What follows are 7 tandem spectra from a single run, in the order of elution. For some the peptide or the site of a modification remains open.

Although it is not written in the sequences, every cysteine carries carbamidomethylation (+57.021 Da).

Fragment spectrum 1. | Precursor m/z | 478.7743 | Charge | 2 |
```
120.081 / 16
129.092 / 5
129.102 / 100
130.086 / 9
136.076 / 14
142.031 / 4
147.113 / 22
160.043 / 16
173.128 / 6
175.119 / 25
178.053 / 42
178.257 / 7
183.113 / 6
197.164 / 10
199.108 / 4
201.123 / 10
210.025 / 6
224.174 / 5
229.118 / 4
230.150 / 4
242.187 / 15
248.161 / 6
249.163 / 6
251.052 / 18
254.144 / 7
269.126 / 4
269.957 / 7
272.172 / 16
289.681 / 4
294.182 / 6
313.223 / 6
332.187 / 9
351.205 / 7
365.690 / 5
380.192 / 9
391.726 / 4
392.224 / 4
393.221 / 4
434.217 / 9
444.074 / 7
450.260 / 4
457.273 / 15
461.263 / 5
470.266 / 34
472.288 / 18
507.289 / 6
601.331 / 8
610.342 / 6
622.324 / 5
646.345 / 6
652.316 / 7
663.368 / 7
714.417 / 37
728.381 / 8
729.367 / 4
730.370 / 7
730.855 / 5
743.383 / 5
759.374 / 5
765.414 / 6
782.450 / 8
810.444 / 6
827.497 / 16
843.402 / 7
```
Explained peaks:
147.113  y1 +K
294.182  y2 +F
351.205  y3 +G
507.289  y5 +GV
450.260  b3 +[Carbamyl]-RIH
254.144  b4++ +G
663.368  b6 +VG
332.187  b6++
810.444  b7 +F
129.102  y1-H2O
130.086  y1-NH3
646.345  b6-NH3
782.450  a7
470.266  prec-NH3++
120.081  imm. F
Ranking:
1) [Carbamyl]-RIHGVGFK (80%)
2) none of these (20%)

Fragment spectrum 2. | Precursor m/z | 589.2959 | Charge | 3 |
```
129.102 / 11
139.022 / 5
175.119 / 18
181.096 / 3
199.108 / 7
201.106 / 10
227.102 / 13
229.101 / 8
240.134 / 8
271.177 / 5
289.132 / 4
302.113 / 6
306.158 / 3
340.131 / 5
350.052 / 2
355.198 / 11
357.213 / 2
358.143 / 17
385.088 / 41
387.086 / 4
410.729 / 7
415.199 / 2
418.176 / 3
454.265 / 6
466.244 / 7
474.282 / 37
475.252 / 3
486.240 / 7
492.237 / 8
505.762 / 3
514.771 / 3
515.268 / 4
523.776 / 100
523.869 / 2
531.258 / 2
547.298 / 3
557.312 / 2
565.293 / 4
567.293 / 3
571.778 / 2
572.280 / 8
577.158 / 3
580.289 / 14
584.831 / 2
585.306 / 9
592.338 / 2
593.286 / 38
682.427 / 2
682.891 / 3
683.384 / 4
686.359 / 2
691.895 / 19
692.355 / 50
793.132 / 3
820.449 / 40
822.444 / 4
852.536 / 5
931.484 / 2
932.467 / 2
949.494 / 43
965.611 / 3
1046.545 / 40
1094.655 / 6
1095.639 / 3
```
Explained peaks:
175.119  y1 +R
306.158  y2 +M
492.237  y3 +W
593.286  y4 +T
692.355  y5 +V
820.449  y6 +K
410.729  y6++
949.494  y7 +E
475.252  y7++
1046.545  y8 +P
523.776  y8++
289.132  y2-NH3
931.484  y7-H2O
932.467  y7-NH3
466.244  y7-H2O++
514.771  y8-H2O++
515.268  y8-NH3++
567.293  prec-CH4SO+++
199.108  PE-CO internal
227.102  PE internal
355.198  PEK internal
357.213  EKV internal
454.265  PEKV internal
Ranking:
1) GTANARM[Oxidation]PEKVTWMR as its M+2 isotope (98%)

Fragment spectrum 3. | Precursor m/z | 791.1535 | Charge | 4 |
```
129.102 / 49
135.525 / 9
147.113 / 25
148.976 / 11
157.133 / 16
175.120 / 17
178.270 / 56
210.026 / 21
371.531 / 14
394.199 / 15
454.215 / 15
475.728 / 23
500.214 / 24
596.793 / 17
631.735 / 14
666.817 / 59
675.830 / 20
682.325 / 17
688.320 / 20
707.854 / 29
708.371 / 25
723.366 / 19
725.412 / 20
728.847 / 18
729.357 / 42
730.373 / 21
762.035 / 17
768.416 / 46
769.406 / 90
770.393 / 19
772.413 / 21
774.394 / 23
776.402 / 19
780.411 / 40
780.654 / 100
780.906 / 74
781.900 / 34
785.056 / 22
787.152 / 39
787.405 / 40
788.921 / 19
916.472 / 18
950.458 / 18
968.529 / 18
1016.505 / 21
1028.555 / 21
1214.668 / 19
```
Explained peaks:
147.113  y1 +K
1016.505  y9
454.215  y12+++ +NMV
729.357  y13++ +P
688.320  b6
787.405  b7 +V
394.199  b7++
950.458  b8 +Y
475.728  b8++
596.793  b10++ +LE
675.830  b12++ +GT
788.921  b14++ +LL
129.102  y1-H2O
666.817  b12-H2O++
723.366  b13-H2O++
780.411  b14-NH3++
157.133  a2
780.906  b14-NH3++ M+1
Ranking:
1) ALNDHHVYLEGTLLKPNMVTAGHACTK[Carbamyl]K (30%)
2) none of these (70%)

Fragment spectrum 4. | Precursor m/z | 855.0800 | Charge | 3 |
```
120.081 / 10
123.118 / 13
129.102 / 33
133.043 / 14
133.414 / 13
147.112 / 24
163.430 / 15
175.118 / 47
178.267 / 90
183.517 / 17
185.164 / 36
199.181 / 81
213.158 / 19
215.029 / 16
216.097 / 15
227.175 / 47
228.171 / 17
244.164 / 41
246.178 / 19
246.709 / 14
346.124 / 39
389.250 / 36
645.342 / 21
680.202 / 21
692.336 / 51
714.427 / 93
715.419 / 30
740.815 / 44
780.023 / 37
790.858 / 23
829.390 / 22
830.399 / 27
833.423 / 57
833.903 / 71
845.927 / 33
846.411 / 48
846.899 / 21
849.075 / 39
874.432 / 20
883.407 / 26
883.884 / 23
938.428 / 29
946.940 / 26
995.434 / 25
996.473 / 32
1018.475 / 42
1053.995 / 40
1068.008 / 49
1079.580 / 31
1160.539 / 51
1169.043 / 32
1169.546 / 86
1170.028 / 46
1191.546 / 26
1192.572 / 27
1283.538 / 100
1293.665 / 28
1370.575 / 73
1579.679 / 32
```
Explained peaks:
175.118  y1 +R
389.250  y3 +LT
692.336  y6 +GMD
829.390  y7 +H
1191.546  y10 +TNF
1579.679  y13 +N[Deamidated]CL
946.940  y16++ +QGK
996.473  y17++ +V
1053.995  y18++ +D
1169.043  y20++ +TE
227.175  b2 +LI
938.428  y16-NH3++
199.181  a2
849.075  prec-H2O+++
346.124  TED internal
120.081  imm. F
133.043  imm. C(cam)
1169.546  y20++ M+1
Ranking:
1) LITEDVQGKN[Deamidated]CLTNFHGMDLTR (80%)
2) LITEDVQ[Deamidated]GKNCLTNFHGMDLTR (5%)
3) none of these (15%)

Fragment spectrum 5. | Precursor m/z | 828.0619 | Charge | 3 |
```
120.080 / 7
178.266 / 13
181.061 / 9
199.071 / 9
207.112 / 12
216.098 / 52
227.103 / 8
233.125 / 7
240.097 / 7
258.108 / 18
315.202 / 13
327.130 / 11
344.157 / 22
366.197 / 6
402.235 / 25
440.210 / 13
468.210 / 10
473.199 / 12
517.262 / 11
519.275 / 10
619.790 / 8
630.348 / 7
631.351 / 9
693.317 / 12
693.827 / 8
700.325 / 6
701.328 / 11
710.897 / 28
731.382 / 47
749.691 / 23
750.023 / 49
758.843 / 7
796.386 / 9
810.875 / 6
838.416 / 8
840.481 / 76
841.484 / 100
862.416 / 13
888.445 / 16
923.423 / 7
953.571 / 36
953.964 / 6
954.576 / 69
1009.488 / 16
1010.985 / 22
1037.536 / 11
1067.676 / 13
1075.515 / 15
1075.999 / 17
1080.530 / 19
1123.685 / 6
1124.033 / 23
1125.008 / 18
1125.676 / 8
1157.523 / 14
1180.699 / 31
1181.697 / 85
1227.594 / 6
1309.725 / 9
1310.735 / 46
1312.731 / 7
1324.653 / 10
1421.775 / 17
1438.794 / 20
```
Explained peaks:
731.382  y7
366.197  y7++
862.416  y8 +M
1009.488  y9 +F
1080.530  y10 +A
1227.594  y11 +F
1324.653  y12 +P
888.445  y16++
953.964  y17++ +M
1010.985  y18++ +N
1075.515  y19++ +E
1124.033  y20++ +P
749.691  y20+++
1157.523  b10
701.328  b12++ +PF
207.112  a2
120.080  imm. F
750.023  y20+++ M+1
Ranking:
1) FSPENMTGRHPFAFMPFSAGPR as its M+1 isotope (99%)

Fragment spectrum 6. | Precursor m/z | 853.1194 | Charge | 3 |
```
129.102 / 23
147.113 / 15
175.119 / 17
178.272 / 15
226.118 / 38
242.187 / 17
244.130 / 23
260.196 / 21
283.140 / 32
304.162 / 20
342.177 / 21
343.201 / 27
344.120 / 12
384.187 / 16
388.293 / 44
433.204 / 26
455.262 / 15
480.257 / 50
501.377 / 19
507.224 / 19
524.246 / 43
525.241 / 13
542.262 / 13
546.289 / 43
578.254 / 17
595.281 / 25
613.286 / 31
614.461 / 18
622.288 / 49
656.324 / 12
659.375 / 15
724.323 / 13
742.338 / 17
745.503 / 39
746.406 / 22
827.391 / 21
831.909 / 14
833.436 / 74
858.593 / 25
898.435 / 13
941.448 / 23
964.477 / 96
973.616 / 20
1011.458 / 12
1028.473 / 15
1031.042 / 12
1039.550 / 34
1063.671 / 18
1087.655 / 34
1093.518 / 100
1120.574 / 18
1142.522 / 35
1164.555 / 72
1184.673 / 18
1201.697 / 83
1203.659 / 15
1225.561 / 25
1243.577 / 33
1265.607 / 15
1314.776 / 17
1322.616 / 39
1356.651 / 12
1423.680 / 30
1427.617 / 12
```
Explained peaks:
147.113  y1 +K
260.196  y2 +L
388.293  y3 +K
501.377  y4 +I
614.461  y5 +L
745.503  y6 +M
858.593  y7 +I
973.616  y8 +D
1087.655  y9 +N
1201.697  y10 +N
1314.776  y11 +L
1039.550  y18++
244.130  b2 +[Carbamyl]-SI
343.201  b3 +V
480.257  b4 +H
941.448  b8
1028.473  b9 +S
1142.522  b10 +N
1243.577  b11 +T
622.288  b11++
1356.651  b12 +L
129.102  y1-H2O
242.187  y2-H2O
1184.673  y10-NH3
1031.042  y18-NH3++
226.118  b2-H2O
1011.458  b9-NH3
1225.561  b11-H2O
613.286  b11-H2O++
342.177  LNN internal
344.120  NND internal
Ranking:
1) [Carbamyl]-SIVHPSYNSNTLNNDIMLIKLK (90%)

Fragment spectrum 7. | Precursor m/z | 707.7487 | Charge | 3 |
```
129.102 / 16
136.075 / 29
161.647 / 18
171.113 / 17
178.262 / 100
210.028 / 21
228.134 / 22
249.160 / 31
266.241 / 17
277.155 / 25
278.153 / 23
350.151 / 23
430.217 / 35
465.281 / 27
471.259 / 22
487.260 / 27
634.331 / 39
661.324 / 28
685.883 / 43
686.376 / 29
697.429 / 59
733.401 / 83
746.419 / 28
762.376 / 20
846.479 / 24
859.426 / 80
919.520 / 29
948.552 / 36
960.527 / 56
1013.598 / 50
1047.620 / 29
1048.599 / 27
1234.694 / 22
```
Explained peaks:
487.260  y5
634.331  y6 +F
733.401  y7 +V
846.479  y8 +I
960.527  y9 +N
697.429  b7
948.552  b10 +PPG
1047.620  b11 +V
228.134  AGV internal
Ranking:
1) LLDKAGVPPGVINIVFGTGPR as its M+1 isotope (90%)

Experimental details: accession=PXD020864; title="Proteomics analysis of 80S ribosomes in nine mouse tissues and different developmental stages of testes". This one is from Mus musculus. The study profiles the protein composition of 80S monosomes purified from nine adult mouse tissues to look for tissue-specific ribosome heterogeneity. It also profiles testes at 1, 2, 3 and 4 weeks after birth to follow ribosome composition during testis development. 80S monosomes isolated; proteins extracted in urea buffer, trypsin digested, desalted on tC18 Sep-Pak; nanoLC (Easy-nLC 1200, PepMap C18 trap and 25 cm analytical column) coupled to Orbitrap Fusion Lumos. The sample: material: kidney; time: adult; extract: 80S ribosome (monosome) proteins. Proteins were cut into peptides with trypsin. Instrument used: Orbitrap Fusion Lumos. Fragmentation used: HCD.